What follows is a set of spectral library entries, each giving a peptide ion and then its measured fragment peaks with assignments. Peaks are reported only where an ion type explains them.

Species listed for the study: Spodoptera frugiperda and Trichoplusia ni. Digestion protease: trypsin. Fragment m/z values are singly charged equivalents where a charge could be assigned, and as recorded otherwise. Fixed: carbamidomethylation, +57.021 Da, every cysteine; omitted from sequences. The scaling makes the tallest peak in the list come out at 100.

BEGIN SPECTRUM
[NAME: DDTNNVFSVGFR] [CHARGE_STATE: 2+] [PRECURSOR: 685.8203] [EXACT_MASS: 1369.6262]
712.377 / 100 = y6
565.309 / 39 = y5
379.209 / 30 = y3
811.446 / 25 = y7
925.488 / 22 = y8
175.119 / 21 = y1
231.061 / 20 = b2
478.277 / 13 = y4
1039.531 / 13 = y9
216.098 / 11 = int(TN)
203.066 / 10 = a2
543.168 / 10 = b5-NH3
120.081 / 10 = imm. F
362.183 / 10 = y3-NH3
314.097 / 8 = b3-H2O
560.193 / 7 = b5
229.094 / 7 = int(NN)
158.092 / 6 = y1-NH3
428.139 / 6 = b4-H2O
332.108 / 6 = b3
330.141 / 5 = int(TNN)
1022.503 / 5 = y9-NH3
322.187 / 5 = y2
305.161 / 5 = y2-NH3
695.356 / 5 = y6-NH3
186.124 / 4 = int(NV-CO)
694.366 / 4 = y6-H2O
461.251 / 4 = y4-NH3
659.262 / 4 = b6
908.462 / 3 = y8-NH3
214.119 / 3 = int(NV)
642.237 / 3 = b6-NH3
198.087 / 3 = int(TN-H2O)
205.097 / 3 = int(GF)
1140.581 / 3 = y10
177.102 / 3 = int(GF-CO)
END SPECTRUM
Certainty: 0.99

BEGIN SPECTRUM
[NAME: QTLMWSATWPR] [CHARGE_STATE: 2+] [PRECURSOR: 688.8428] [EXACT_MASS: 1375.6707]
903.448 / 100 = y7
272.172 / 90 = y2
255.145 / 87 = y2-NH3
717.368 / 81 = y6
159.092 / 58 = imm. W
175.119 / 57 = y1
1147.574 / 44 = y9
212.102 / 38 = b2-H2O
230.114 / 34 = b2
1034.487 / 32 = y8
325.187 / 24 = b3-H2O
559.298 / 22 = y4
343.199 / 20 = b3
326.169 / 19 = b3-NH3
END SPECTRUM
Certainty: 0.99